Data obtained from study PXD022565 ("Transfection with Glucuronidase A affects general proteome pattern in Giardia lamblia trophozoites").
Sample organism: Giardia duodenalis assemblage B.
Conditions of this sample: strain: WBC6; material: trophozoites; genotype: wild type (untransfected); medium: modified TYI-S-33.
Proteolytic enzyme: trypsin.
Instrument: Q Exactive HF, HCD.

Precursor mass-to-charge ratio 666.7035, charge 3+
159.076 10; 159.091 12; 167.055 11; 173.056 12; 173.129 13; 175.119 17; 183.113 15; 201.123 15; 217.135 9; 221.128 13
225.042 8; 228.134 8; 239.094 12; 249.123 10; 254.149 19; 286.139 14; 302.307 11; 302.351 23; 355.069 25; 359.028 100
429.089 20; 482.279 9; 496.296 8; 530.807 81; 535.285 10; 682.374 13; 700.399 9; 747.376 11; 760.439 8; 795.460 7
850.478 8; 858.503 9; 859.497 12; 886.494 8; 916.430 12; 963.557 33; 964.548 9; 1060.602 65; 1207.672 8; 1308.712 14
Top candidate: ISAATFVTFPPALWALHR - 99%
Modified residues: none
Chemical formula: C97H144N24O22
Calculated mass: 1997.0887 Da
Precursor error: -0.0 ppm
Explained intensity: 51%
Cleavages seen: 9 of 17
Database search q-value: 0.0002
Residues the ladder does not order: I1-S2, A3-V7, P11-A12, A15-H17
What each peak is:
159.076 10 int(SA); 159.091 12 immonium W; 167.055 11 ?; 173.056 12 ?; 173.129 13 a2; 175.119 17 y1; 183.113 15 b2-H2O; 201.123 15 b2; 217.135 9 ?; 221.128 13 int(TF-CO)
225.042 8 ?; 228.134 8 ?; 239.094 12 ?; 249.123 10 int(TF); 254.149 19 b3-H2O; 286.139 14 ?; 302.307 11 ?; 302.351 23 ?; 355.069 25 ?; 359.028 100 ?
429.089 20 ?; 482.279 9 y8++; 496.296 8 y4; 530.807 81 y9++; 535.285 10 ?; 682.374 13 y5; 700.399 9 ?; 747.376 11 ?; 760.439 8 ?; 795.460 7 y6
850.478 8 ?; 858.503 9 ?; 859.497 12 ?; 886.494 8 ?; 916.430 12 ?; 963.557 33 y8; 964.548 9 ?; 1060.602 65 y9; 1207.672 8 y10; 1308.712 14 y11